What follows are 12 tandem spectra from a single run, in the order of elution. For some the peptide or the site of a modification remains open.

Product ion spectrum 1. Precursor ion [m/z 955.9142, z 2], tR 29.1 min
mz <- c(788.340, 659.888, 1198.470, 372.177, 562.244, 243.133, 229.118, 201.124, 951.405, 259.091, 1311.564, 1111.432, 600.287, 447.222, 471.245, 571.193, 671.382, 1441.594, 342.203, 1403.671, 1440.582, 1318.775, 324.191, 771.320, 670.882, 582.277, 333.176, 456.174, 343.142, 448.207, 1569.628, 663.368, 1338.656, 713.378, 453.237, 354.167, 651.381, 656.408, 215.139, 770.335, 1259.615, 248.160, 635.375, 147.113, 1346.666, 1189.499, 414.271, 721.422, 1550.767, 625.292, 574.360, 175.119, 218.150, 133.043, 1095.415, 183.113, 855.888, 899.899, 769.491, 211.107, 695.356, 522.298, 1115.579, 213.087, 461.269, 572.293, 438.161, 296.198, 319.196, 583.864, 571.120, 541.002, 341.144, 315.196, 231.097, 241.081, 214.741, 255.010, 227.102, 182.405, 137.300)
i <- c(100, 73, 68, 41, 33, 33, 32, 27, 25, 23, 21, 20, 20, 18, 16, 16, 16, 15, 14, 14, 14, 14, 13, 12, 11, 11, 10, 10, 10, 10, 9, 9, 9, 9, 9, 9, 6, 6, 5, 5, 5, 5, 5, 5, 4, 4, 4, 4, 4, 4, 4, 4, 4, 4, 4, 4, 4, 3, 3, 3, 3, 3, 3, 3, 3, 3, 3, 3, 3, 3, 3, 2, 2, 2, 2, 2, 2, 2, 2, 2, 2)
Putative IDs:
1. EVLEEISC(+57.02)YPEN(+0.98)NDAK, low, 45%
2. EVLEEISC(+57.02)YPENN(+0.98)DAK, low, 45%
The peaks do not settle the modification site.
Organism: Homo sapiens | Precursor neutral mass: 1909.814 Da
Ion assignments under the best match:
- y7, 788.340
- y10, 1198.470
- LEE internal, 372.177
- y5, 562.244
- LE internal, 243.133
- b2, 229.118
- a2, 201.124
- y8, 951.405
- EE internal, 259.091
- y11, 1311.564
- y9, 1111.432
- b5, 600.287
- y4, 447.222
- b4, 471.245
- y12 iso1, 1441.594
- b3, 342.203
- y12, 1440.582
- b3-18, 324.191
- y7-17, 771.320
- b5-18, 582.277
- y3, 333.176
- PEN(+0.98)N internal, 456.174
- y13, 1569.628
- b6, 713.378
- b4-18, 453.237
- LEE-18 internal, 354.167
- LE-28 internal, 215.139
- y7-18, 770.335
- y1, 147.113
- y2, 218.150
- imm. C(cam), 133.043
- b2-18, 211.107
- b6-18, 695.356
- a5, 572.293
- EE-28 internal, 231.097
- EE-18 internal, 241.081
- PE internal, 227.102

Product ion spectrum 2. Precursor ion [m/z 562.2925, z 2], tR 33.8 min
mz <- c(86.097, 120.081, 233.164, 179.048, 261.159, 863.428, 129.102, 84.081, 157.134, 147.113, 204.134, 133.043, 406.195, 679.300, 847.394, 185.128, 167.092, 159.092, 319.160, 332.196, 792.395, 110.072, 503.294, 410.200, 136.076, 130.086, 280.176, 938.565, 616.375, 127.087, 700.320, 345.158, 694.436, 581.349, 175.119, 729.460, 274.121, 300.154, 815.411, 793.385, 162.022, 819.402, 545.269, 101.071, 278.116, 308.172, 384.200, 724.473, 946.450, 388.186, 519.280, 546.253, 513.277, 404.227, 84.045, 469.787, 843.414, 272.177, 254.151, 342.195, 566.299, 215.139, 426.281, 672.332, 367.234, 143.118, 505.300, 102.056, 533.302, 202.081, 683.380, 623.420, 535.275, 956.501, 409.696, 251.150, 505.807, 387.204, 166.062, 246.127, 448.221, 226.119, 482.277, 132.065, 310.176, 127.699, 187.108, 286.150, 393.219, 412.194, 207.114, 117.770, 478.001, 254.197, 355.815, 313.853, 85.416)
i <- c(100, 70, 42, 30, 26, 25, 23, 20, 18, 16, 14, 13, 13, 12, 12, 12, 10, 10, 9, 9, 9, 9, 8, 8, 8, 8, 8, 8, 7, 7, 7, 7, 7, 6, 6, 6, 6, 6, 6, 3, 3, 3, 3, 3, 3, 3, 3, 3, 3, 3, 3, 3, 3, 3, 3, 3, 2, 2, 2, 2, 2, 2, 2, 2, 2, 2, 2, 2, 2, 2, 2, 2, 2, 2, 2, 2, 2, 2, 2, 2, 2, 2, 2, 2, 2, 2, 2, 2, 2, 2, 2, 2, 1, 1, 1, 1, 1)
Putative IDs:
1. FLALC(+57.02)ISN(+0.98)GK, high, 99%
PTMs: carbamidomethylation on C5 and deamidation on N8 | Molecular formula: C50H82N12O15S | Bond coverage: 8 of 9 | Organism: Homo sapiens | Precursor neutral mass: 1122.570 Da
Ion assignments:
- imm. L/I, 86.097
- imm. F, 120.081
- a2, 233.164
- b2, 261.159
- y8, 863.428
- y1-18, 129.102
- imm. K-17, 84.081
- LA-28 internal, 157.134
- y1, 147.113
- y2, 204.134
- imm. C(cam), 133.043
- y4, 406.195
- y6, 679.300
- LA internal, 185.128
- y3, 319.160
- b3, 332.196
- y7, 792.395
- y1-17, 130.086
- ALC(+57.02) internal, 345.158
- LC(+57.02) internal, 274.121
- y4-18, 388.186
- y5, 519.280
- LC(+57.02)I internal, 387.204
- LC(+57.02)-28 internal, 246.127
- y2-17, 187.108

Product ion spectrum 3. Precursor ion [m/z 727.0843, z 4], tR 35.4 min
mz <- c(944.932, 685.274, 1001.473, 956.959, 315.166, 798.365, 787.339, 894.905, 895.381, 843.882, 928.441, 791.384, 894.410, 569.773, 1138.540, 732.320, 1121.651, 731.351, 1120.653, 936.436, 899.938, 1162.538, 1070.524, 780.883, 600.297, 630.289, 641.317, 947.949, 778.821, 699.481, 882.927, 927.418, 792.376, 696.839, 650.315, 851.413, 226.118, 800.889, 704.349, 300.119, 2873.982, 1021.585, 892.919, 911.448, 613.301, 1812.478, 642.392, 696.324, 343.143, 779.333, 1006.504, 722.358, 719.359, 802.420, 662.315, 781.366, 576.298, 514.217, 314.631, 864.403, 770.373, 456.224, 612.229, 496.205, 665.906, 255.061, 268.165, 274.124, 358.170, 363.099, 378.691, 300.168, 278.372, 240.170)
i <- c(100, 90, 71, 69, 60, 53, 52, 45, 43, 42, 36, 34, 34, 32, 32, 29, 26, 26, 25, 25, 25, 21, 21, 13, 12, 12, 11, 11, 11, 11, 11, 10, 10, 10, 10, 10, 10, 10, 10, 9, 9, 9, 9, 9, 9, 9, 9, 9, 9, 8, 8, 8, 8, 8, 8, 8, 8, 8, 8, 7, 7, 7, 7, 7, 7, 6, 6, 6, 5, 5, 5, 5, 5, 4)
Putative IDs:
1. (+42.01)-M(+15.99)DESVNGILTTLC(+57.02)NHSFHSQC(+57.02)LQR, fairly high, 90%
PTMs: acetylation on the N-terminus, oxidation on M1, carbamidomethylation on C13 and carbamidomethylation on C21 | Molecular formula: C119H189N37O42S3 | Bond coverage: 10 of 23 | Organism: Homo sapiens | Precursor neutral mass: 2904.308 Da
Ion assignments:
- y15^2, 944.932
- y16^2, 1001.473
- y12^2, 787.339
- y14^2 iso1, 894.905
- y13^2, 843.882
- y7, 928.441
- y6, 791.384
- y14^2, 894.410
- y9, 1162.538
- y15^3, 630.289
- y12-17^2, 778.821
- y5, 704.349
- y4, 576.298
- SVNG internal, 358.170

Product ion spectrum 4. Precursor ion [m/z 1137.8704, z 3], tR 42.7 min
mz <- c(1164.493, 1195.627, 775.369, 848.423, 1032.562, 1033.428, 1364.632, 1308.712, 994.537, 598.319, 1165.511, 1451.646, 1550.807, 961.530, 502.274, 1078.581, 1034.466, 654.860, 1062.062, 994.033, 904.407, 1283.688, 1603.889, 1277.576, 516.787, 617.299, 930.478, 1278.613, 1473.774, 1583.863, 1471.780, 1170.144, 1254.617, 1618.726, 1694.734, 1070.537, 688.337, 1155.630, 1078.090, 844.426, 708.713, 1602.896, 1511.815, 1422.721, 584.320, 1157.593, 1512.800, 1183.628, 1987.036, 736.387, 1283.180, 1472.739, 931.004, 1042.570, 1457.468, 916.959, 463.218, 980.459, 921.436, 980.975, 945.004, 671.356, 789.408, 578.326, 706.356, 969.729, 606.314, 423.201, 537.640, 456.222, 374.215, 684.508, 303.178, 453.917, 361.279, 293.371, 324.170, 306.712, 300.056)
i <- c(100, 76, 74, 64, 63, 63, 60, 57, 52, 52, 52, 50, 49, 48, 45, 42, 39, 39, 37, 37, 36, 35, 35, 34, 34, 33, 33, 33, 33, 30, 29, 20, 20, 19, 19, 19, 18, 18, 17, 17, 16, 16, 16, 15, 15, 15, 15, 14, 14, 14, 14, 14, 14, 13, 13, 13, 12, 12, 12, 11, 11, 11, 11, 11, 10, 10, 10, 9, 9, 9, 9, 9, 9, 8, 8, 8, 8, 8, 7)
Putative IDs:
1. AFIHHELLAYLYSSADQSSLMEESADQAQR as its M+1 isotope, fairly high, 90%
PTMs: none | Molecular formula: C148H224N40O51S | Bond coverage: 19 of 29 | Organism: Homo sapiens | Precursor neutral mass: 3410.589 Da (M+1 peak)
Ion assignments:
- y10, 1164.493
- b10, 1195.627
- y7, 775.369
- b9, 1032.562
- y12, 1364.632
- b11, 1308.712
- b10^2, 598.319
- y13, 1451.646
- b8, 961.530
- y4, 502.274
- b11^2, 654.860
- y8, 904.407
- y11, 1277.576
- b9^2, 516.787
- y5, 617.299
- b12, 1471.780
- b29^2, 1618.726
- y15, 1694.734
- y6, 688.337
- b12^2, 736.387
- b5, 606.314
- y3, 374.215
- y2, 303.178

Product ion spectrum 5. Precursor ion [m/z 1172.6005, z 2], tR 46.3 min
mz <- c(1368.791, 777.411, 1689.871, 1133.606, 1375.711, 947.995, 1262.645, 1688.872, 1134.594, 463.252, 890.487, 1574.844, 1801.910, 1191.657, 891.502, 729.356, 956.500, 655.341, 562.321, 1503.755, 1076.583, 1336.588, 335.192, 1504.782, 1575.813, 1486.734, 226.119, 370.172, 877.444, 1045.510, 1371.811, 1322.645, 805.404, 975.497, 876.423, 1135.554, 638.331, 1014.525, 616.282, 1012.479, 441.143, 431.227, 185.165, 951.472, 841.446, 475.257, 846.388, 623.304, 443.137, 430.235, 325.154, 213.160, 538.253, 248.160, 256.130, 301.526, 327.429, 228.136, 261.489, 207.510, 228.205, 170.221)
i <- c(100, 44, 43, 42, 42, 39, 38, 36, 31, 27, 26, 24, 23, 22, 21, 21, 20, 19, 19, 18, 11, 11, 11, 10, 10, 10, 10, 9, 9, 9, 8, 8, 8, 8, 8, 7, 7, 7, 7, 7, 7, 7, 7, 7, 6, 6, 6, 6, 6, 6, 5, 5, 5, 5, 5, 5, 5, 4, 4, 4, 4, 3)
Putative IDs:
1. TASGPQLNAQLEGWLSQVQSTK as its M+1 isotope, fairly high, 90%
PTMs: none | Molecular formula: C101H163N29O35 | Bond coverage: 14 of 21 | Organism: Homo sapiens | Precursor neutral mass: 2343.186 Da (M+1 peak)
Ion assignments:
- y7, 777.411
- y15 iso1, 1689.871
- y10, 1133.606
- y12, 1375.711
- y11, 1262.645
- y15, 1688.872
- y4, 463.252
- y8, 890.487
- y14, 1574.844
- y16, 1801.910
- y17-18^2, 956.500
- b7, 655.341
- y5, 562.321
- y13, 1503.755
- y9, 1076.583
- y3, 335.192
- y13-17, 1486.734
- PQ internal, 226.119
- SGPQ internal, 370.172
- b10-17, 951.472
- y11-17^2, 623.304
- y2, 248.160
- LN internal, 228.136

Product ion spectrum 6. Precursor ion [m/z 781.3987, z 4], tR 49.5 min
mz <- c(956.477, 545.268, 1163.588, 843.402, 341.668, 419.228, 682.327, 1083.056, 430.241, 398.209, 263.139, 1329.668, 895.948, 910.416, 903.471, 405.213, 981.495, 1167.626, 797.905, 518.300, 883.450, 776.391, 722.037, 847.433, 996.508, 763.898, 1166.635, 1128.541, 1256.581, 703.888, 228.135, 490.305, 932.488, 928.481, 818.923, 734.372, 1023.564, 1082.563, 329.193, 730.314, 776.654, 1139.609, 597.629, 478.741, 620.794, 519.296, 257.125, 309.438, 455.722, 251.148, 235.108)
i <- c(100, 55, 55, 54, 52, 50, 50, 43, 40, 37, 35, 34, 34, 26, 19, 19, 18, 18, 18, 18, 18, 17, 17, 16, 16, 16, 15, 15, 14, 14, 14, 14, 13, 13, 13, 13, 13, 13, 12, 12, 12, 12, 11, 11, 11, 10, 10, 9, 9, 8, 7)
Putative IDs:
1. (+42.01)-EREEFLIPIYHQVAVQFADLHDTPGR, fairly high, 90%
PTMs: acetylation on the N-terminus | Molecular formula: C142H212N38O42 | Bond coverage: 9 of 25 | Organism: Homo sapiens | Precursor neutral mass: 3121.566 Da
Ion assignments:
- y5, 545.268
- y6^2, 341.668
- y6, 682.327
- y4, 430.241
- y7^2, 398.209
- y16^2, 895.948
- y19^3, 722.037
- y10, 1128.541
- y19^2, 1082.563
- y3, 329.193
- y16^3, 597.629
- y8^2, 455.722

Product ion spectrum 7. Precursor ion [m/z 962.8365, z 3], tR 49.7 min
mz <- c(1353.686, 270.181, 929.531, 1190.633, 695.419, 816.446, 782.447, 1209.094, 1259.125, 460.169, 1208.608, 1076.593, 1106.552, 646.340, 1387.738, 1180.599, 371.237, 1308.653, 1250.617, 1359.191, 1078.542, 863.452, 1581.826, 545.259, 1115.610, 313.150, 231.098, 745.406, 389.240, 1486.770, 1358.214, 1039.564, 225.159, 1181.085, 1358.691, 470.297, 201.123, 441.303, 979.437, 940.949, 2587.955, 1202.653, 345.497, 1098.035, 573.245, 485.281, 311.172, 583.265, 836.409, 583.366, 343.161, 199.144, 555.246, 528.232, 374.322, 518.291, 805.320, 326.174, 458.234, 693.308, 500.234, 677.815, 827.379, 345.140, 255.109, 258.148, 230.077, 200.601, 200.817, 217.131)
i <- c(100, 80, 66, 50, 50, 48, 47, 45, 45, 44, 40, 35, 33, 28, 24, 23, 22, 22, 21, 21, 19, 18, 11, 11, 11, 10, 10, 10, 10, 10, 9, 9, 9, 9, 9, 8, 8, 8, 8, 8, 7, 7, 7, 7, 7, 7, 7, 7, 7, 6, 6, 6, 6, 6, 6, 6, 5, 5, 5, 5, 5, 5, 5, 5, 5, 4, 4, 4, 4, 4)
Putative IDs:
1. AVVVTGFGPFGEHTVNASWIAVQELEK as its M+1 isotope, fairly high, 90%
PTMs: none | Molecular formula: C133H201N33O39 | Bond coverage: 15 of 26 | Organism: Homo sapiens | Precursor neutral mass: 2885.488 Da (M+1 peak)
Ion assignments:
- b3, 270.181
- y8, 929.531
- y7, 816.446
- y23^2, 1259.125
- y22^2, 1208.608
- y20^2, 1106.552
- y5, 646.340
- y12, 1387.738
- y24^2, 1308.653
- y23-17^2, 1250.617
- y9, 1115.610
- y6, 745.406
- y3, 389.240
- y13, 1486.770
- y25^2, 1358.214
- b5, 470.297
- VT internal, 201.123
- y10, 1202.653
- y20-17^2, 1098.035
- VV internal, 199.144
- y4, 518.291
- QELE internal, 500.234
- y2-18, 258.148
Likely interfering peptide: TENDIYNFFSPLNPVR, 2+, precursor 963.47. Ions: b2 231.098, b3 345.140, y3 371.237, b4 460.169, y4 485.281, y6 695.419, y7 782.447, y9 1076.593, y10 1190.633

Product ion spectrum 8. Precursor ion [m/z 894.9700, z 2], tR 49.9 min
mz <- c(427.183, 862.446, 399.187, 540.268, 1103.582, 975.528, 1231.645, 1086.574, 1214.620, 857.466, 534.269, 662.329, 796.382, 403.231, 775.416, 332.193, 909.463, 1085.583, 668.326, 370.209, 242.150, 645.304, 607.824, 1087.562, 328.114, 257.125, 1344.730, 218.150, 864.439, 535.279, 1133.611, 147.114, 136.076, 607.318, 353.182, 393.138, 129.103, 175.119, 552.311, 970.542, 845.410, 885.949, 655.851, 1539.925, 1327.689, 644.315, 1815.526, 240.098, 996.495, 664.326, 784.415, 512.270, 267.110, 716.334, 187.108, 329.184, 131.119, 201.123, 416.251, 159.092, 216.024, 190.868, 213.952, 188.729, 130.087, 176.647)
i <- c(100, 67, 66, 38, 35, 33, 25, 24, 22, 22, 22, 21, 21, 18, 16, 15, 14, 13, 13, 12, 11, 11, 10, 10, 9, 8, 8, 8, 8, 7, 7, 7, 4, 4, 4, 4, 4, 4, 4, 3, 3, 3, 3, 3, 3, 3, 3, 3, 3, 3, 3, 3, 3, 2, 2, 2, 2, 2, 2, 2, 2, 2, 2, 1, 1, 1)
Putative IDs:
1. QTDVLQQLSIQMANAK as its M+1 isotope, low, 60%
2. Q(+0.98)TDVLQQLSIQMANAK, very low, 30%
Either deamidation, or the instrument picked a heavier isotope.
Organism: Homo sapiens | Precursor neutral mass: 1787.925 Da (M+1 peak)
Ion assignments under the best match:
- b4-17, 427.183
- y8, 862.446
- b5-17, 540.268
- y10, 1103.582
- y9, 975.528
- y11, 1231.645
- y11-17, 1214.620
- y5, 534.269
- y6, 662.329
- b7-17, 796.382
- y4, 403.231
- y7, 775.416
- y3, 332.193
- b8-17, 909.463
- y10-18, 1085.583
- b6-17, 668.326
- LQQ internal, 370.209
- LQ internal, 242.150
- y6-17, 645.304
- y11-18^2 iso1, 607.824
- b3-17, 328.114
- QQ internal, 257.125
- y12, 1344.730
- y2, 218.150
- y1, 147.114
- y11-18^2, 607.318
- y1-18, 129.103
- precursor-17^2, 885.949
- b9-17, 996.495
- QLS internal, 329.184
- y2-17, 201.123
- y1-17, 130.087

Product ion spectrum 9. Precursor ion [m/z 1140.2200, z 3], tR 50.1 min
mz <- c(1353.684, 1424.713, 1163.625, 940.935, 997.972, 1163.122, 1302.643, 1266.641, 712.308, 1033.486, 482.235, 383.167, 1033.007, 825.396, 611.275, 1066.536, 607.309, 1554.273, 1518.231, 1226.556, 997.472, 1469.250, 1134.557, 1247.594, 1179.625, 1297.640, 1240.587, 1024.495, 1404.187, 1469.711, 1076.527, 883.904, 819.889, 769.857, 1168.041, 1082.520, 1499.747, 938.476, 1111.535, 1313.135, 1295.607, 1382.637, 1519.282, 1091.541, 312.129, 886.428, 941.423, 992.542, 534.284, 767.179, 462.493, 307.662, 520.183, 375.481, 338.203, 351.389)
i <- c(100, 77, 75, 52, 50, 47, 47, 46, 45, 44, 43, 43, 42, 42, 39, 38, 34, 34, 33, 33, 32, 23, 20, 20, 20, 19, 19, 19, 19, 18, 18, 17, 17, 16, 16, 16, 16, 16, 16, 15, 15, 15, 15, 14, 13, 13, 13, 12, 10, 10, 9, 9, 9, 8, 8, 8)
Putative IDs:
1. SSHAVELAC(+57.02)RDPSQVENLASSLQLITEC(+57.02)FR as its M+1 isotope, medium, 75%
2. SSHAVELAC(+57.02)RDPSQVEN(+0.98)LASSLQLITEC(+57.02)FR, very low, 15%
Either deamidation, or the instrument picked a heavier isotope.
Organism: Homo sapiens | Precursor neutral mass: 3417.638 Da (M+1 peak)
Ion assignments under the best match:
- y11, 1353.684
- y12, 1424.713
- b17^2, 940.935
- b18^2 iso1, 997.972
- y10, 1266.641
- y5, 712.308
- b5, 482.235
- b4, 383.167
- b19^2, 1033.007
- y6, 825.396
- b6, 611.275
- y8, 1066.536
- y26^2, 1518.231
- b11, 1226.556
- b18^2, 997.472
- y9, 1179.625
- b23^2, 1240.587
- b19-17^2, 1024.495
- b26^2, 1404.187
- b20^2, 1076.527
- b16^2, 883.904
- b14^2, 769.857
- b22-17^2, 1168.041
- y7, 938.476
- b10, 1111.535
- b3, 312.129

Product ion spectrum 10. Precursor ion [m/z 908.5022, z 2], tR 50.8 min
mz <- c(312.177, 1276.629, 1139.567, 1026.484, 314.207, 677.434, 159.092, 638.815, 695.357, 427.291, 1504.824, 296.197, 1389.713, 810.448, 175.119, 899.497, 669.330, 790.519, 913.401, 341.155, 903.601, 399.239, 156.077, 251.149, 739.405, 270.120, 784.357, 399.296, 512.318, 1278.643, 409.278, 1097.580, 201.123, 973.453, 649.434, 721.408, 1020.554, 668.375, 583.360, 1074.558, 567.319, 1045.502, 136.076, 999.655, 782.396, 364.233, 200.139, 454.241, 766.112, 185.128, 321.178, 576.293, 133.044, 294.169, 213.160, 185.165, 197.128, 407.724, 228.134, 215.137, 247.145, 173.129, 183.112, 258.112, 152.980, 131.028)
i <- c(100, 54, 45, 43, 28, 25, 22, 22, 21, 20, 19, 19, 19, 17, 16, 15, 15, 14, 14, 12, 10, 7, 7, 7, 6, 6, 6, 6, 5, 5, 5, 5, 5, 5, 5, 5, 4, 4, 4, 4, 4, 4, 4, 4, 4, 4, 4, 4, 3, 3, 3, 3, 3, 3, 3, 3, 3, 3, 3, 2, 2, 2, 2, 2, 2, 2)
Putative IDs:
1. ISLLLHLLEDELDHR, high, 99%
PTMs: none | Molecular formula: C81H134N22O25 | Bond coverage: 11 of 14 | Organism: Homo sapiens | Precursor neutral mass: 1814.990 Da
Ion assignments:
- y2, 312.177
- y10, 1276.629
- y9, 1139.567
- y8, 1026.484
- b3, 314.207
- b6, 677.434
- y10^2, 638.815
- y11^2, 695.357
- b4, 427.291
- b13, 1504.824
- b3-18, 296.197
- y11, 1389.713
- y1, 175.119
- precursor-18^2, 899.497
- y5, 669.330
- b7, 790.519
- y7, 913.401
- b8, 903.601
- LH internal, 251.149
- y6, 784.357
- a4, 399.296
- b4-18, 409.278
- b2, 201.123
- LLH internal, 364.233
- y2-18, 294.169
- a2, 173.129
- b2-18, 183.112

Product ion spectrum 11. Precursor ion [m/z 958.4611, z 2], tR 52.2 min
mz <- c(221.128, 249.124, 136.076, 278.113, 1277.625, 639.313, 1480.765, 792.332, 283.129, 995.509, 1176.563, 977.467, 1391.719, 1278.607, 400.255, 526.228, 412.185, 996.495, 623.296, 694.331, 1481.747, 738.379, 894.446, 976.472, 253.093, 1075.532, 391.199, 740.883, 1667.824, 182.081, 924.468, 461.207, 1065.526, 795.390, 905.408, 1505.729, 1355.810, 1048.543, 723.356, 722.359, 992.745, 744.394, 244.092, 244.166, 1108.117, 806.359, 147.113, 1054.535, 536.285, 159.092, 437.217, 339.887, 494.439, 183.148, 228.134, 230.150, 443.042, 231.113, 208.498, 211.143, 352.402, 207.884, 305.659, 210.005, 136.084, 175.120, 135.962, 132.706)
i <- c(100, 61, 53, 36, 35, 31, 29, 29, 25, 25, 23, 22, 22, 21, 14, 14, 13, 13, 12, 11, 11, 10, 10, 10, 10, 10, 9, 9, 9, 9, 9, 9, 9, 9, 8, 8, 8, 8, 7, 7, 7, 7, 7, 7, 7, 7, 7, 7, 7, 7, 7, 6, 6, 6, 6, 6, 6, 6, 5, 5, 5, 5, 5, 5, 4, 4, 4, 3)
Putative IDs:
1. TFYNLTTVALHDWATY, high, 99%
PTMs: none | Molecular formula: C91H126N20O26 | Bond coverage: 10 of 15 | Organism: Homo sapiens | Precursor neutral mass: 1914.908 Da
Ion assignments:
- a2, 221.128
- b2, 249.124
- imm. Y, 136.076
- YN internal, 278.113
- y11, 1277.625
- b5, 639.313
- y6, 792.332
- y2, 283.129
- y10, 1176.563
- b4, 526.228
- b3, 412.185
- HD internal, 253.093
- y9, 1075.532
- YNL internal, 391.199
- y14, 1667.824
- y1, 182.081
- y7, 905.408
- b6-18, 722.359
- imm. W, 159.092
- ALHD internal, 437.217
- NL internal, 228.134
- b2-18, 231.113

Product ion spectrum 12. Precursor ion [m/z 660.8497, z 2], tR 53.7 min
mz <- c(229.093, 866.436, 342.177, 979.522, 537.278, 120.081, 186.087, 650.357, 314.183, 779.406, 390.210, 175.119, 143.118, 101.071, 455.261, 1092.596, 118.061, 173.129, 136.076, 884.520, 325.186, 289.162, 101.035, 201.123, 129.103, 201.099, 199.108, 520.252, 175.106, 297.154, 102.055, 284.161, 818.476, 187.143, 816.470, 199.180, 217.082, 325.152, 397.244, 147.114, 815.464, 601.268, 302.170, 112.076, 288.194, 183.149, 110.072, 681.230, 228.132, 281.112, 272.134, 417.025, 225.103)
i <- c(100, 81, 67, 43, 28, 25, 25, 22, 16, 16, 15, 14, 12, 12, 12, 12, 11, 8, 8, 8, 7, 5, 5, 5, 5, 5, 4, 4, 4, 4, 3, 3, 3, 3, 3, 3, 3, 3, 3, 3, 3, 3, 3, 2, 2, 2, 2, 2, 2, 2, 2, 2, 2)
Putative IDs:
1. (+43.01)-GQLLSELFTNR, medium, 80%
2. (+43.01)-GQLISELFTNR, very low, 20%
Mass alone cannot separate the I and L versions.
Precursor neutral mass: 1319.685 Da
Ion assignments under the best match:
- b2, 229.093
- y7, 866.436
- b3, 342.177
- y8, 979.522
- y4, 537.278
- imm. F, 120.081
- y5, 650.357
- a3, 314.183
- y6, 779.406
- y3, 390.210
- y1, 175.119
- imm. Q, 101.071
- b4, 455.261
- y9, 1092.596
- LS-28 internal, 173.129
- y2, 289.162
- b1, 101.035
- LS internal, 201.123
- a2, 201.099
- y4-17, 520.252
- imm. E, 102.055
- SE internal, 217.082
- b3-17, 325.152
- y2-17, 272.134

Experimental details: Sample from Homo sapiens. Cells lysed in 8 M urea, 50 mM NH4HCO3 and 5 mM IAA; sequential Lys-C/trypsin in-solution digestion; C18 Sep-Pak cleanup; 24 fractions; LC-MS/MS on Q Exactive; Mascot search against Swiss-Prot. Sample conditions: run type: fraction series; strain: MHCC97H; material: cells; health: hepatocellular carcinoma; method: Q Exactive, data-dependent LC-MS/MS; fraction: fraction 15. MS2 fragmentation method: HCD.